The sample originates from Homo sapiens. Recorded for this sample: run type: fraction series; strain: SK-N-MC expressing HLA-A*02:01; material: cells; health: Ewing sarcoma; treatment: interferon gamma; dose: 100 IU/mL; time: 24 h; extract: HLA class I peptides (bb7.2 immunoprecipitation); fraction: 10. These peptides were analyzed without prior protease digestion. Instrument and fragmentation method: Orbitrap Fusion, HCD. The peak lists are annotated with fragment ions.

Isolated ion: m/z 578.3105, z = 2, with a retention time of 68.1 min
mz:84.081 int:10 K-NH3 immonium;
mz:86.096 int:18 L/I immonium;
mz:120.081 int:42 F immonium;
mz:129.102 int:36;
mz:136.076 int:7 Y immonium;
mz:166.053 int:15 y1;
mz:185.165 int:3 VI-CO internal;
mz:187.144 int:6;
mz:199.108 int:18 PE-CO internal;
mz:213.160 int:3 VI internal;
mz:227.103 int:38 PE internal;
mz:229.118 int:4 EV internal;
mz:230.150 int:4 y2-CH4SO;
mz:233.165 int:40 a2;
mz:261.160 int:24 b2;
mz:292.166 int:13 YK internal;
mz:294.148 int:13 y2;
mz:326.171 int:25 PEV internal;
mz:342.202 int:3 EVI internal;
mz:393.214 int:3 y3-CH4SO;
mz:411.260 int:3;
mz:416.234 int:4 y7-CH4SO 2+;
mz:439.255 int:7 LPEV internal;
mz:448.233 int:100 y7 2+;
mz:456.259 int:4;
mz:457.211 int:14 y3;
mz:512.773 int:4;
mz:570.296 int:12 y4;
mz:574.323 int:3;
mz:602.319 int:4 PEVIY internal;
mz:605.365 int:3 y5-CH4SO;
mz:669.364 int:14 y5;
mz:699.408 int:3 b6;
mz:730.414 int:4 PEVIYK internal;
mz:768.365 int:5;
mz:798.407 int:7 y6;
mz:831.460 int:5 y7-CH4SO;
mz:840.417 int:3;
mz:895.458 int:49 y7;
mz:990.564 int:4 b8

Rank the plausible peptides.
{"FLPEVIYKM[Oxidation]": 0.99}

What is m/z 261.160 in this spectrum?
m/z 261.160 is due to b2, that is, the first 2 residues (FL), charge 1+.

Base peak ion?
The signal at m/z 448.233 is annotated y7 2+: the last 7 residues (PEVIYKM), charge 2+.

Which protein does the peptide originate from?
Glycerophosphodiester phosphodiesterase 1 (GDE1, Q9NZC3), residues 205 to 213.